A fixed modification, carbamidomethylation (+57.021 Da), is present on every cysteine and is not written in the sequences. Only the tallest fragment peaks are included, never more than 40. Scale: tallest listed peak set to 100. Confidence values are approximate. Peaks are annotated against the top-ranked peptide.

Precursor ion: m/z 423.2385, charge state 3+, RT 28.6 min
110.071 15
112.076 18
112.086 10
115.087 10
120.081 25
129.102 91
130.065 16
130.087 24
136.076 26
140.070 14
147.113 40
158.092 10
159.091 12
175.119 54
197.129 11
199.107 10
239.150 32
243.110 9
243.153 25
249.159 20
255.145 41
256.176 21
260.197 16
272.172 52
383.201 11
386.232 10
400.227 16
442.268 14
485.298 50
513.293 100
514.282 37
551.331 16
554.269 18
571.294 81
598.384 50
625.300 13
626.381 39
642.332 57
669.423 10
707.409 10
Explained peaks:
- y1, 175.119
- y2, 272.172
- y3, 400.227
- y5, 571.294
- y6, 642.332
- b2, 256.176
- b4, 513.293
- b5, 626.381
- y1-NH3, 158.092
- y2-NH3, 255.145
- y3-NH3, 383.201
- y5-NH3, 554.269
- y6-NH3, 625.300
- b2-NH3, 239.150
- b2-NH3^2+, 120.081
- a4, 485.298
- a5, 598.384
- NQ internal, 243.110
- imm(R-NH3), 112.086
- imm(W), 159.091
Possible identities:
* VRWALAGNQPR [secure]
Calculated monoisotopic mass: 1266.6945 Da
Precursor error: -0.7 ppm
Share of listed intensity explained: 62%

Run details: Recorded for this sample: run type: standard. Dissociation method: HCD. These are synthetic peptides, not a digest.